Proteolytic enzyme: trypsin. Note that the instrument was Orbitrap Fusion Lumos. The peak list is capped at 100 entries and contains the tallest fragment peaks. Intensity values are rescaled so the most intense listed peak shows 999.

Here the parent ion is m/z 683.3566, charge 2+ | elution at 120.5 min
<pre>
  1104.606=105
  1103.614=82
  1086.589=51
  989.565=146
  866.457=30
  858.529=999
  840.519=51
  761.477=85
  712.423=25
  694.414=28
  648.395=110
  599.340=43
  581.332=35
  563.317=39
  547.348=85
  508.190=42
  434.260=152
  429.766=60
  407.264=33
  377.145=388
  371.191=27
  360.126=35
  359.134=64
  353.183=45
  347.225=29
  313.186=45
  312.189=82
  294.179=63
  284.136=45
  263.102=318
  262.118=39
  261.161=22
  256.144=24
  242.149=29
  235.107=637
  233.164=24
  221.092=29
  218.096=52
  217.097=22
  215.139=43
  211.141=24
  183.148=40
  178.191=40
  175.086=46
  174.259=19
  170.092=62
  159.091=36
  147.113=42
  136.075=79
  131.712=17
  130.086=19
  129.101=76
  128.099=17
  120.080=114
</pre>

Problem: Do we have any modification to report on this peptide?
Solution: No, none to report.

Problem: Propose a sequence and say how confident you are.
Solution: {"DFNMPLTISSLK": "very strong, 99%"}

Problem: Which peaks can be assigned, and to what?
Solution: 147.11: y1 | 347.23: y3 | 434.26: y4 | 547.35: y5 | 648.40: y6 | 761.48: y7 | 858.53: y8 | 429.77: y8++ | 989.57: y9 | 1103.61: y10 | 263.10: b2 | 377.15: b3 | 508.19: b4 | 129.10: y1-H2O | 130.09: y1-NH3 | 840.52: y8-H2O | 1086.59: y10-NH3 | 359.13: b3-H2O | 235.11: a2 | 215.14: internal-LT | 262.12: internal-FN | 294.18: internal-PLT-H2O | 312.19: internal-PLT | 599.34: internal-PLTISS | 120.08: Imm-F

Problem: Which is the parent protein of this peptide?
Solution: PDZ and LIM domain protein 5 (PDLIM5, Q96HC4), residues 23 to 34.

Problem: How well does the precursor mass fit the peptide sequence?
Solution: Compared with the calculated m/z (683.3578), the error amounts to -1.7 ppm.

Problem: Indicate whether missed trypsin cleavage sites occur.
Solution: No.